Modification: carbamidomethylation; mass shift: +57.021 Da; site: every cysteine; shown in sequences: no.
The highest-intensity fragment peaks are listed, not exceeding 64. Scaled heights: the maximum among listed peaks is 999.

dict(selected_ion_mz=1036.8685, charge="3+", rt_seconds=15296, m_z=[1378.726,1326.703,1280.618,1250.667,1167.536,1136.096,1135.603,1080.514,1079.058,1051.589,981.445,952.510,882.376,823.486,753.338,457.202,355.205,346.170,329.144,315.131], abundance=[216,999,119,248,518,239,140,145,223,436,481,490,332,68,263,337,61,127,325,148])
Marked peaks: 355.205: y3 +KAH | 823.486: y7 | 952.510: y8 +E | 1051.589: y9 +V | 1250.667: y11 +AQ | 1378.726: y13 +GA | 1135.603: y22^2+ | 1326.703: y25^2+ +PWV | 329.144: b4 | 457.202: b5 +Q | 1079.058: b22^2+ | 315.131: internal GEQ | 1136.096: y22^2+ M+1
Top candidate: AAGEQPWVIGHIAEAAEGAAQVELQNLKAH
Match confidence: strong
Could also be: n/a
Formula: C137H214N40O43
Calculated monoisotopic mass: 3107.5788 Da
Precursor mass error: +1.6 ppm
Share of listed intensity explained: 66%
Bond coverage: 9 of 29
Protein: Phosphoribosylformylglycinamidine cyclo-ligase (purM, Q88MA9)
Residues: 323-352
Neutral mass: 3107.584 Da
Stretches of unproven order: A1-E4, P6-V8, I9-E17, G18-A19, A20-Q21, L24-L27, K28-H30
Apparently also in the isolation window: VGKEGVITVEEGSGLENELSVVEGMQFDR (3+), giving 882.376: y7 | 981.445: y8 | 1080.514: y9 | 1167.536: y10 | 1280.618: y11

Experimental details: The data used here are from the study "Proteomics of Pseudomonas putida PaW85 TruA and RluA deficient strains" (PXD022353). Biological source: Pseudomonas putida KT2440. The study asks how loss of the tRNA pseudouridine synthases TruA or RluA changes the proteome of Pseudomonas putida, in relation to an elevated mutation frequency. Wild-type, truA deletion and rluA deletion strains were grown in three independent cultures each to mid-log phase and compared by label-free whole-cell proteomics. Proteolysis: trypsin. The spectra were recorded on LTQ Orbitrap XL.